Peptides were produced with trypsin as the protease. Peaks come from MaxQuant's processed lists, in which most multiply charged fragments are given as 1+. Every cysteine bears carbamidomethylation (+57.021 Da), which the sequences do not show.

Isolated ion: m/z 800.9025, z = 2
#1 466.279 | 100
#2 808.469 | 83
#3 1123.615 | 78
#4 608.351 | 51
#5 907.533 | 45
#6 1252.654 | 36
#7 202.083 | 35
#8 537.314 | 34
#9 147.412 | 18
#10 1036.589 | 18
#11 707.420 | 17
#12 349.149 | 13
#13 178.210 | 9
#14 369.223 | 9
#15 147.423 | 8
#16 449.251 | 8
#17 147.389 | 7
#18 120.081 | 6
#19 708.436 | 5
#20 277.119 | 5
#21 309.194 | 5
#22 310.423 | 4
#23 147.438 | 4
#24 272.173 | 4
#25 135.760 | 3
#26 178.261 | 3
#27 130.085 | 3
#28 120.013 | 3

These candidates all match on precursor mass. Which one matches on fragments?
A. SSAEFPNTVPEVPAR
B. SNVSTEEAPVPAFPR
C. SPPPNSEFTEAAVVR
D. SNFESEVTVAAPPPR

D

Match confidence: secure
Marked peaks: 466.279 is y4; 808.469 is y8; 1123.615 is y11; 608.351 is y6; 907.533 is y9; 1252.654 is y12; 202.083 is b2; 537.314 is y5; 1036.589 is y10; 707.420 is y7; 349.149 is b3; 369.223 is y3; 449.251 is y4-NH3; 120.081 is imm. F; 277.119 is int FE; 272.173 is y2